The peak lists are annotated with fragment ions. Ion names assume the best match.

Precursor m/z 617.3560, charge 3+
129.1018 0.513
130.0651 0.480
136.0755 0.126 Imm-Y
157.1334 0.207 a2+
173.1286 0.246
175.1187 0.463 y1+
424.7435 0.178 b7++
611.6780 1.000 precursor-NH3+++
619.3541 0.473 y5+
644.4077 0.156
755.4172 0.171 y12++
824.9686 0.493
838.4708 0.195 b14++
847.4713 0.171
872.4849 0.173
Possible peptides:
1. AIREHLQLNRPIYAR	90%
Modified residues: none; Calculated monoisotopic mass: 1849.0435 Da; Bonds covered: 4 of 14; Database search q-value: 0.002; Source protein: Methionine adenosyltransferase (metK, A0A0H3C5U2); Location: 361-375; Taxon: Caulobacter vibrioides; Neutral mass: 1849.046 Da; Stretches of unproven order: A1-R3, E4-Q7, L8-R10, P11-A14

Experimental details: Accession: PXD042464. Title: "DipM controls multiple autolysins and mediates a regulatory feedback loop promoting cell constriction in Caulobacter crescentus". The sample under study is from Caulobacter vibrioides. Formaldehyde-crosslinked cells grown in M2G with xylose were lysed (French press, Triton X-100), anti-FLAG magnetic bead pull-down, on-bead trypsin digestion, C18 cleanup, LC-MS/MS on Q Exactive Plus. The sample: strain: NA1000 derivative; material: cells; extract: anti-FLAG co-immunoprecipitation after formaldehyde crosslinking. enzyme=trypsin. The mass spectrometer used was Q Exactive Plus, with HCD as the fragmentation method.